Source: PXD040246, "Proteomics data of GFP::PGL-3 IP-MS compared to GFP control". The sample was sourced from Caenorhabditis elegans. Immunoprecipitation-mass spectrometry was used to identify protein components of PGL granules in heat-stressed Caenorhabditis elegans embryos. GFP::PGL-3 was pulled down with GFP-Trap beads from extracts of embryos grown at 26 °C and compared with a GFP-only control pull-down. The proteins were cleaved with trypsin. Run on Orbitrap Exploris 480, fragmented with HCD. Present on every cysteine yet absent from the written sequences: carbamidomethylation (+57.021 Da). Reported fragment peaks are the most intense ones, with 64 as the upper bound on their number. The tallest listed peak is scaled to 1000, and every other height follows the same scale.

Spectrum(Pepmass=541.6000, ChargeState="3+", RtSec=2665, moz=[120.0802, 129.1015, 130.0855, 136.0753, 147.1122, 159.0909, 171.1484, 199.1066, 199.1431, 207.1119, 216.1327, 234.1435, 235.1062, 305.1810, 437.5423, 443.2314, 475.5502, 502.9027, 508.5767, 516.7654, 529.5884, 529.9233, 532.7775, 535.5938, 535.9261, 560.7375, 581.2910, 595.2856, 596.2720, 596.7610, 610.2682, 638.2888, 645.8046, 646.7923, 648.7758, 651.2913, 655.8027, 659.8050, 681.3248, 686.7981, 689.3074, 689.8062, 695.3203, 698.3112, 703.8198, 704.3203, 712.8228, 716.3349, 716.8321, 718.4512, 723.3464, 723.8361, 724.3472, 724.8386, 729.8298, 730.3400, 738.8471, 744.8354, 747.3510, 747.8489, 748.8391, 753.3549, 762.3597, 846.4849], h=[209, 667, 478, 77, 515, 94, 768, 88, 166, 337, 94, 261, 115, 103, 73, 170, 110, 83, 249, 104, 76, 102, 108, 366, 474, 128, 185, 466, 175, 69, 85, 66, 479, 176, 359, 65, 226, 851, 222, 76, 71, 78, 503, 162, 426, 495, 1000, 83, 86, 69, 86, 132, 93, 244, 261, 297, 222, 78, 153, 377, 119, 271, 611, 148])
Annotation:
* 147.1122 = y1
* 234.1435 = y2
* 305.1810 = y3
* 655.8027 = y11++
* 712.8228 = y12++
* 475.5502 = y12+++
* 762.3597 = y13++
* 508.5767 = y13+++
* 199.1431 = b2
* 595.2856 = b10++
* 659.8050 = b11++
* 695.3203 = b12++
* 738.8471 = b13++
* 129.1015 = y1-H2O
* 130.0855 = y1-NH3
* 216.1327 = y2-H2O
* 646.7923 = y11-H2O++
* 703.8198 = y12-H2O++
* 753.3549 = y13-H2O++
* 651.2913 = b11-NH3++
* 729.8298 = b13-H2O++
* 171.1484 = a2
* 535.5938 = p-H2O+++
* 535.9261 = p-NH3+++
* 120.0802 = imm F
* 704.3203 = y12-H2O++ isotope
Candidate: VVNHIAQLFEEASK with a calcium ion in place of two protons (+37.947 Da); the site is not settled [90%]
Protein match: Guanyl-specific ribonuclease pgl-1 (pgl-1, Q9TZQ3); Species: Caenorhabditis elegans